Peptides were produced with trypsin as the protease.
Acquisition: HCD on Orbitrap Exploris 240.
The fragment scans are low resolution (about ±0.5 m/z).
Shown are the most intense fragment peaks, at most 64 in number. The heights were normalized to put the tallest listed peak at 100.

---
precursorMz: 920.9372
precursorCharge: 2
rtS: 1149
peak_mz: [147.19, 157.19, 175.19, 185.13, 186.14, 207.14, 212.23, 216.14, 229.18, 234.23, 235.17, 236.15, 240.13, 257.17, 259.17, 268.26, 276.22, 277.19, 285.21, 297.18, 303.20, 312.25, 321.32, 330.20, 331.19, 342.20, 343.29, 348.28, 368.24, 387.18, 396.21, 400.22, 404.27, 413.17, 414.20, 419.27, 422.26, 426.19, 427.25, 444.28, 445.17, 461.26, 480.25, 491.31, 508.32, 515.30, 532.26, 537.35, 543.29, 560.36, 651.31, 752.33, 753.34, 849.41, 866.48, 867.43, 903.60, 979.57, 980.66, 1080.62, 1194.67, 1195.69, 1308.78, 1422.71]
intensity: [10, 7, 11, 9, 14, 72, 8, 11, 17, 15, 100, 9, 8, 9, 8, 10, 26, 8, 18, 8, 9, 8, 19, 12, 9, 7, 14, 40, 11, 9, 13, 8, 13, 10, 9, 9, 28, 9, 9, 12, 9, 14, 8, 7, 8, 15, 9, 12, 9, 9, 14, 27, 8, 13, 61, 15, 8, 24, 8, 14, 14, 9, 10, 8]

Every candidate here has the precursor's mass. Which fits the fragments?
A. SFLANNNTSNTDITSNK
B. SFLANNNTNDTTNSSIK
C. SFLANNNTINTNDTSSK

SFLANNNTINTNDTSSK (C).

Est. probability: 99%
Peak annotations:
147.19 y1
234.23 y2
321.32 y3
422.26 y4
537.35 y5
651.31 y6
752.33 y7
866.48 y8
979.57 y9
1080.62 y10
1194.67 y11
1308.78 y12
1422.71 y13
235.17 b2
348.28 b3
419.27 b4
216.14 y2-H2O
303.20 y3-H2O
404.27 y4-H2O
849.41 y8-NH3
330.20 b3-H2O
515.30 b5-H2O
207.14 a2
753.34 y7 isotope
867.43 y8 isotope
980.66 y9 isotope
1195.69 y11 isotope